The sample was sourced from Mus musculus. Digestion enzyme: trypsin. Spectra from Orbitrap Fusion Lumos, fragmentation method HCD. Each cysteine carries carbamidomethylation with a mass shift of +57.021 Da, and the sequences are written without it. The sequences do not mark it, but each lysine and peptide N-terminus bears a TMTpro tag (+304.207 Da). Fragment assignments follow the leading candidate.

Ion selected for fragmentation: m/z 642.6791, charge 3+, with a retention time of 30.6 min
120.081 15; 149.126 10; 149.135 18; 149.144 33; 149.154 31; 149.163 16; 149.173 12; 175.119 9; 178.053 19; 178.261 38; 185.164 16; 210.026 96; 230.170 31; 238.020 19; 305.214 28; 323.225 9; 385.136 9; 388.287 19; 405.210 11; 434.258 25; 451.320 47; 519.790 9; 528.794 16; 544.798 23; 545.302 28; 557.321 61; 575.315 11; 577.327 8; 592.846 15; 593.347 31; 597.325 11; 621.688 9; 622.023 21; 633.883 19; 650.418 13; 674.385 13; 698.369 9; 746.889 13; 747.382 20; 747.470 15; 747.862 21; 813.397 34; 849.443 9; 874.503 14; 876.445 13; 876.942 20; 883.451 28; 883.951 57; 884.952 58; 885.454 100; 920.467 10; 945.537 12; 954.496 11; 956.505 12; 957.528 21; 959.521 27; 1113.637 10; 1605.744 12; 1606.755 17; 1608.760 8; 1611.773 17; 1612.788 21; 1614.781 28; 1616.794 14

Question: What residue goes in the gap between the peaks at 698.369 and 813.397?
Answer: A residue mass of 115.027, that of aspartate (D), matches the observed gap of 115.028.

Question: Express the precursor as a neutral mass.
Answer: With 1.00728 as the proton mass, (m/z − 1.00728) × 3 = 1925.015 Da.

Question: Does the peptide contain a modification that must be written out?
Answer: Negative.

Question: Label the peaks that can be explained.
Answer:
y1 +K	451.320
y7	1113.637
y7(2+)	557.321
y10(2+) +YTD	746.889
b1 +E	434.258
b2 +Y	597.325
b3 +T	698.369
b4 +D	813.397
Imm-F	120.081
cleaved tag	305.214

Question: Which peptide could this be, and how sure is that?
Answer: EYTDGSFTNRK
Confidence: 0.95

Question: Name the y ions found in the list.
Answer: y1, y7 and y10.